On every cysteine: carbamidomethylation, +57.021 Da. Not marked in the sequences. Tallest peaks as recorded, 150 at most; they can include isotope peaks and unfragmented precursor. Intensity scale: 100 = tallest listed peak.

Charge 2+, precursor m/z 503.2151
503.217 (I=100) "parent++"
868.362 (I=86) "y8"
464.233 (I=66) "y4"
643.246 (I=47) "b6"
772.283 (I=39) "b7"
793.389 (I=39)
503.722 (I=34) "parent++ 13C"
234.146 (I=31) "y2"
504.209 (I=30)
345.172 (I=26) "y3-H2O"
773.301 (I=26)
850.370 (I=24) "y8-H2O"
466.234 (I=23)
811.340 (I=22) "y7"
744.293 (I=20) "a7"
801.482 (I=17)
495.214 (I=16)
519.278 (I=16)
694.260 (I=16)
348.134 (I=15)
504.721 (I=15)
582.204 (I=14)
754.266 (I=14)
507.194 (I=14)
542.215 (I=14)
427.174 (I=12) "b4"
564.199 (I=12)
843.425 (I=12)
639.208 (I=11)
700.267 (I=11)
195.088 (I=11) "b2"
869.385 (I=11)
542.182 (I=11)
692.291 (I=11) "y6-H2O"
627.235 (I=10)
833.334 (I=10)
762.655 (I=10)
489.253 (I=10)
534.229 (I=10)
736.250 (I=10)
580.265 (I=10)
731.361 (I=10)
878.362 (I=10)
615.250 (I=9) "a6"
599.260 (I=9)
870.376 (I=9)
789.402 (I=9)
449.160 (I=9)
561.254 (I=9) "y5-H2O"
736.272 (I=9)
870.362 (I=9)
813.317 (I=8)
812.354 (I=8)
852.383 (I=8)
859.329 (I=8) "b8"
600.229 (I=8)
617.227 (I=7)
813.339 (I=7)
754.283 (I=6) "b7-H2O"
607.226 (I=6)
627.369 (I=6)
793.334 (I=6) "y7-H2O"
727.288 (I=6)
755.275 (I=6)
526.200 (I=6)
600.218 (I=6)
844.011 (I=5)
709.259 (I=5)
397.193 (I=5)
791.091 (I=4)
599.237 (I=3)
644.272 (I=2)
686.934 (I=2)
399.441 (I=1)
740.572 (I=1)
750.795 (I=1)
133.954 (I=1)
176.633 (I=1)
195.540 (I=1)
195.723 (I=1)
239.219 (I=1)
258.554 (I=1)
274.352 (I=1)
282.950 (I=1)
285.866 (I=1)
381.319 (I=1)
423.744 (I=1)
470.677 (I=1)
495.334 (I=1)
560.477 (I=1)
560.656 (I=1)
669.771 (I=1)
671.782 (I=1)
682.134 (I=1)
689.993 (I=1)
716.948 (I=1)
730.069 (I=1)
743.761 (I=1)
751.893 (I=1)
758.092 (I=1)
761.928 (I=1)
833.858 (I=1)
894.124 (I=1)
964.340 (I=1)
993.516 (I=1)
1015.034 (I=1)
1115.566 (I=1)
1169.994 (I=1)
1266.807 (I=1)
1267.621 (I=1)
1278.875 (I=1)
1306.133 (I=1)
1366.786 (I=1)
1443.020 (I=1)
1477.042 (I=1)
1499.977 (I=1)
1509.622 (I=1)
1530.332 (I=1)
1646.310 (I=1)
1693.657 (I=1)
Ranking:
1) HGTMDTESK	99%
Matched intensity: 47% | Backbone bonds with an ion: 7 of 8 | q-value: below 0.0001 | Source protein: Nuclear factor NF-kappa-B p105 subunit (NFKB1, P19838) | Neutral mass: 1004.416 Da | Order taken from the database: T3-M4

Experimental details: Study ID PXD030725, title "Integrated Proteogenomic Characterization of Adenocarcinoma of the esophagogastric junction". Sample organism: Homo sapiens. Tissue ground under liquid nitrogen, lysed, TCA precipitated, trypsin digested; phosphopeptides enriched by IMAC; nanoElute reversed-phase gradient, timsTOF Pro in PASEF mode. The protease here was trypsin.